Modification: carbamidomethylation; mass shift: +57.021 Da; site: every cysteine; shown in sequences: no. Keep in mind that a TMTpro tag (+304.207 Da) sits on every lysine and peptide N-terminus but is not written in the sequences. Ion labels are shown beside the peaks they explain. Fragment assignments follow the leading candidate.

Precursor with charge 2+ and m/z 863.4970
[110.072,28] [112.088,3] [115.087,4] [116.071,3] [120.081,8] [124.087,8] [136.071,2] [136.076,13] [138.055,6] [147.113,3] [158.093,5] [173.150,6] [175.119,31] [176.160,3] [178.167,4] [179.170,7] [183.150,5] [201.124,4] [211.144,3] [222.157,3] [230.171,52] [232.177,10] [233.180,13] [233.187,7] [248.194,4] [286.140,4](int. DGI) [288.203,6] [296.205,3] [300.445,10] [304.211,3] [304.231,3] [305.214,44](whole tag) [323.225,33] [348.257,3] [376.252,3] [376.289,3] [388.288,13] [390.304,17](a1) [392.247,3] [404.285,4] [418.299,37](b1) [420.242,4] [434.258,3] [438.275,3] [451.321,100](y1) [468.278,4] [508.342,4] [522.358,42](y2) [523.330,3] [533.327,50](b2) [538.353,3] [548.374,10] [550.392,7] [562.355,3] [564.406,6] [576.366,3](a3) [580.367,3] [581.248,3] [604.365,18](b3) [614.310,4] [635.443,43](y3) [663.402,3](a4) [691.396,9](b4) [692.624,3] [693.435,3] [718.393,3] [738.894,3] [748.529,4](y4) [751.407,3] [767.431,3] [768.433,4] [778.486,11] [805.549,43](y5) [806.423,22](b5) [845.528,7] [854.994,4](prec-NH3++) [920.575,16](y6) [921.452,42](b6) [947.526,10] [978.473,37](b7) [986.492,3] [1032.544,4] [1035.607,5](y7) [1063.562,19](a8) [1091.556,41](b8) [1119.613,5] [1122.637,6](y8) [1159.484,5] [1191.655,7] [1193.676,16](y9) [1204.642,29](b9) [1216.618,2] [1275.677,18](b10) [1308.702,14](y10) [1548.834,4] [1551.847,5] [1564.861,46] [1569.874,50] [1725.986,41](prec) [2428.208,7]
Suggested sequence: LDASDDGILAK
Chance of being right: 0.99
Modifications: only the fixed ones; Monoisotopic mass: 1724.9806 Da; Error: -0.6 ppm; Matched intensity: 56%; Cleavages seen: 10 of 10; Measured neutral mass: 1724.979 Da; Order not fixed by the main ion series: none

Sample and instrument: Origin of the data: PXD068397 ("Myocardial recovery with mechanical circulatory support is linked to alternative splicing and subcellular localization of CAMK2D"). Sample: Homo sapiens. Proteolysis was carried out with trypsin. Mass spectrometer: Q Exactive HF-X. Multiply charged fragments may be listed at their singly charged m/z, since the data were charge-deconvoluted.